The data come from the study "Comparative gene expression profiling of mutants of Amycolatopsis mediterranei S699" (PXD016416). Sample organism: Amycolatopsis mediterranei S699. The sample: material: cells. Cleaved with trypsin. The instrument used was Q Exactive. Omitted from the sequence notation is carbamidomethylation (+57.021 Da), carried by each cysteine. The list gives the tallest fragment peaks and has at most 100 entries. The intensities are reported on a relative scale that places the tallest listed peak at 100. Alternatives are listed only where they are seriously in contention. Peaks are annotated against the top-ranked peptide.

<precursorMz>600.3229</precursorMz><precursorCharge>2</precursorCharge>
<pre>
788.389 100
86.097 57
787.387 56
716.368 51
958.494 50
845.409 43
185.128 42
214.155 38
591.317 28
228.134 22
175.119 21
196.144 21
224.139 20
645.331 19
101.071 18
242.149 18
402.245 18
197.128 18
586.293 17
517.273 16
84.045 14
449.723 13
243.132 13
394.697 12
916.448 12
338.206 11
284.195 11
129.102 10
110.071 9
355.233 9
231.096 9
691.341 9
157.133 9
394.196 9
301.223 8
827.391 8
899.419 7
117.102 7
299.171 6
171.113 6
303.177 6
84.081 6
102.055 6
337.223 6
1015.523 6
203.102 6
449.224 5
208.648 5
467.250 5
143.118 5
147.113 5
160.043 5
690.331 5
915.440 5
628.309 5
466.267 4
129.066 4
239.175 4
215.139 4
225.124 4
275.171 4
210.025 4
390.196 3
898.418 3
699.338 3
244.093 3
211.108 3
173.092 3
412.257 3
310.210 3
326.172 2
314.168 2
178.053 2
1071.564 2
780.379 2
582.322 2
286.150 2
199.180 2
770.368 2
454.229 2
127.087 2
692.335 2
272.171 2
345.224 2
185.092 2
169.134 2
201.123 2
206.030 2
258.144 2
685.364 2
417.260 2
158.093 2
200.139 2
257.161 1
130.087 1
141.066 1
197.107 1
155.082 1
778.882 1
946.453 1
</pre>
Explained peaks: 175.119 [y1 +R] | 303.177 [y2 +Q] | 402.245 [y3 +V] | 517.273 [y4 +D] | 645.331 [y5 +Q] | 716.368 [y6 +A] | 845.409 [y7 +E] | 958.494 [y8 +L] | 242.149 [b2 +QL] | 355.233 [b3 +L] | 158.093 [y1-NH3] | 286.150 [y2-NH3] | 628.309 [y5-NH3] | 699.338 [y6-NH3] | 224.139 [b2-H2O] | 225.124 [b2-NH3] | 337.223 [b3-H2O] | 338.206 [b3-NH3] | 466.267 [b4-H2O] | 467.250 [b4-NH3] | 101.071 [a1] | 214.155 [a2] | 591.317 [prec-H2O^2] | 200.139 [int. VQ-CO] | 215.139 [int. LE-CO] | 228.134 [int. VQ] | 243.132 [int. LE] | 244.093 [int. QD] | 314.168 [int. LEA] | 84.045 [E-H2O immonium] | 86.097 [L/I immonium] | 102.055 [E immonium]
Sequences that fit:
#1 QLLEAQDVQR (confidence 0.99)
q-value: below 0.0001; From protein: Sugar ABC transporter periplasmic protein (RAM_35490, A0A9R0P3D5); Position in protein: 263-272; Species: Amycolatopsis mediterranei; Order taken from the database: Q1-L2